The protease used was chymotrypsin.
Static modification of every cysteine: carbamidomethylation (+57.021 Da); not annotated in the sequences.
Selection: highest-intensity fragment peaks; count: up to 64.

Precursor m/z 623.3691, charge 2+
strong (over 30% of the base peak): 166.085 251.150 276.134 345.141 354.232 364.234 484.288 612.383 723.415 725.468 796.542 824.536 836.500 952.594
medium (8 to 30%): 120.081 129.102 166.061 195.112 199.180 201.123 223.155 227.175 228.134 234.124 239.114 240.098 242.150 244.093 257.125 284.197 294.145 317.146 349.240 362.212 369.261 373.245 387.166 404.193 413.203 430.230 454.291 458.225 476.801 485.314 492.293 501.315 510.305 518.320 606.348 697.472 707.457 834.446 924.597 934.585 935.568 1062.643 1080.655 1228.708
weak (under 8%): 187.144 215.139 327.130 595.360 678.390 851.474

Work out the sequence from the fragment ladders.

A precursor at m/z 623.3691 with charge 2+ means a neutral mass of 1244.724 Da.

The b-ion series, read from the N-terminus, with a start of 1.007 (one proton):
b? 369.261: +368.254 = an unassigned stretch
b? 484.288: +115.027 = D
b? 612.383: +128.095 = K
b? 725.468: +113.085 = L/I
b? 824.536: +99.068 = V
b? 952.594: +128.058 = Q
b? 1080.655: +128.061 = Q
Last b ion to whole peptide (MH+, less water): 147.07 = F

What the steps support is [368.254 Da]DKLVQQF; they leave the rest open. Mass does not tell L from I, so L stands for either.

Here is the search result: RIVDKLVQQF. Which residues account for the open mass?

RIV accounts for the 368.254 gap (calc. 368.254).
The whole peptide comes to 1244.724 Da, against 1244.724 measured.

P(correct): 0.99
Peak labels: immonium F at 120.081, y1 at 166.085, y2-H2O at 276.134, y2 at 294.145, b6-H2O++ at 354.232, b3 at 369.261, y3-H2O at 404.193, b8++ at 476.801, b4 at 484.288, b5-NH3 at 595.360, b5 at 612.383, a6 at 697.472, b6-H2O at 707.457, b6 at 725.468, a7 at 796.542, b7 at 824.536, a8 at 924.597, b8-H2O at 934.585, b8-NH3 at 935.568, b8 at 952.594, b9-H2O at 1062.643, b9 at 1080.655